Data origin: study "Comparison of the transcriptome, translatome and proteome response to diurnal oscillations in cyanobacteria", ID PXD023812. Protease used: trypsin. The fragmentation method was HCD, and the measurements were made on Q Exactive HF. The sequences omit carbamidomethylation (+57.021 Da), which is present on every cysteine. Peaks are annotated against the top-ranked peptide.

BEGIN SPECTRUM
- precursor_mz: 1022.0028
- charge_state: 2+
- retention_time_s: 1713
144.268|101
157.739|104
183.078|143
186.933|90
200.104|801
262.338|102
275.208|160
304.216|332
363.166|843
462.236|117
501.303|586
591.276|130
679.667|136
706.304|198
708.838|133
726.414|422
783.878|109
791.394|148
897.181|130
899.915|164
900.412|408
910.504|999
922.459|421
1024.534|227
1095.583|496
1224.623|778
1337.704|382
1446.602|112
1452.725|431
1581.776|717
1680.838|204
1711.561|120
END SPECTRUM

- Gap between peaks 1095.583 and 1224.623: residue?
  They sit 129.040 apart, and that matches glutamate (E) (residue mass 129.043).

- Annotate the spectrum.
  183.078 (b(2)-17); 200.104 (b(2)); 275.208 (y(2)); 363.166 (b(3)); 462.236 (b(4)); 501.303 (y(4)); 591.276 (b(5)); 706.304 (b(6)); 726.414 (y(6)); 791.394 (y(14)^2+); 910.504 (y(8)); 922.459 (y(16)^2+); 1024.534 (y(9)); 1095.583 (y(10)); 1224.623 (y(11)); 1337.704 (y(12)); 1452.725 (y(13)); 1581.776 (y(14)); 1680.838 (y(15))

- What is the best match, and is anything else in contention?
  AQYVEDIEANPSPQPEKK - very strong

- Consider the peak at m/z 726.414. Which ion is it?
  The peak at m/z 726.414 is the ion y(6), which here means the last 6 residues (PQPEKK), charge 1+.

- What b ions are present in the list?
  b2, b3, b4, b5 and b6.

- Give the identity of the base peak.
  m/z 910.504 is y(8): the last 8 residues (PSPQPEKK), charge 1+.